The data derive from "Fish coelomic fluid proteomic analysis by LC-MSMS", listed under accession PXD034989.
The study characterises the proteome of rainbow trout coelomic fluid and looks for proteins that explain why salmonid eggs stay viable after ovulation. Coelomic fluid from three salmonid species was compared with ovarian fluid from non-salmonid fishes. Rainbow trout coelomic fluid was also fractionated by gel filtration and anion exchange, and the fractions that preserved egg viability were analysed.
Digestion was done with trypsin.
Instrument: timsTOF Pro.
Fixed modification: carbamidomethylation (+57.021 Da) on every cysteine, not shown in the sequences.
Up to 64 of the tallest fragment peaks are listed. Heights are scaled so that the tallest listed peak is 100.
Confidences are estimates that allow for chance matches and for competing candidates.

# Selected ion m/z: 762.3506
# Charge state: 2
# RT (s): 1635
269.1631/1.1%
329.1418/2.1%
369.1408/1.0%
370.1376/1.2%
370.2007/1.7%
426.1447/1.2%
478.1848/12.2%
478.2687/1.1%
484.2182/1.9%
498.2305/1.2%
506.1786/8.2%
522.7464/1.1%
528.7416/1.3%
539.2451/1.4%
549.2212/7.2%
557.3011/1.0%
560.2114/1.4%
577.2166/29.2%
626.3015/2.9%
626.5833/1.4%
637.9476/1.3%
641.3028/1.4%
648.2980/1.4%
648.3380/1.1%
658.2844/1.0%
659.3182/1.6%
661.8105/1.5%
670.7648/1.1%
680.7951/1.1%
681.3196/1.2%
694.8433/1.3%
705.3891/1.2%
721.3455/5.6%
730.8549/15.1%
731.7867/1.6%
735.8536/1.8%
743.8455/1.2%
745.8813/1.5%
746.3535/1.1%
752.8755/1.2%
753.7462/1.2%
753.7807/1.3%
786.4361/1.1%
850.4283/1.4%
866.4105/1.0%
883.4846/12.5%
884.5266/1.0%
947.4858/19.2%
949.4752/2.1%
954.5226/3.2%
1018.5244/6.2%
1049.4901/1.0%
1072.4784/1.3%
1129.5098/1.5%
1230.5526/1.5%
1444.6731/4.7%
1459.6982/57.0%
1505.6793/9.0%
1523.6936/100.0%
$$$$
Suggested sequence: [-17.0265]-QPCHAPPLTSGTM[+15.9949]K 99%
Elemental formula: C64H102N18O21S2
Cleavages seen: 7 of 13
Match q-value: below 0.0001
Order not shown by the fragments: Q1-H4, P7-T9, M13-K14
Matched peaks: a4 478.1848, b9-H2O(2+) 484.2182, b4 506.1786, y5 539.2451, a5 549.2212, b5 577.2166, b13-NH3(2+) 680.7951, y8-CH4SO 786.4361, y8 850.4283, b8-H2O 866.4105, y9-CH4SO 883.4846, y9 947.4858, y10-CH4SO 954.5226, y10 1018.5244, b10 1072.4784, b11 1129.5098, b12 1230.5526, prec 1523.6936